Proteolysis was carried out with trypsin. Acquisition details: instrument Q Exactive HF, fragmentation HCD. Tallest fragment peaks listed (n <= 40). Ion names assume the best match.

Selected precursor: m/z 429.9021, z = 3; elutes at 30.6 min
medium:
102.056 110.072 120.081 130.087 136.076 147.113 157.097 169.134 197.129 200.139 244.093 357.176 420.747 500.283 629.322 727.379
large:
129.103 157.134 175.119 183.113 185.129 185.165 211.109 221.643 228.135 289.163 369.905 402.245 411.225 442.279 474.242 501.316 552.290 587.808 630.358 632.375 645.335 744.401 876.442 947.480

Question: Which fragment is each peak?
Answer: y1 147.113; y5 632.375; y7 876.442; y8 947.480; y8++ 474.242; y10++ 552.290; y11++ 587.808; b2 185.129; y1-H2O 129.103; y1-NH3 130.087; a2 157.134; AGV internal 228.135; imm(E) 102.056

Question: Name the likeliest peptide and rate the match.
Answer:
- IAGVADETEVRK - almost certain

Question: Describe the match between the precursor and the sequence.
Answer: By calculation the m/z is 429.9016, which means an error of +1.1 ppm.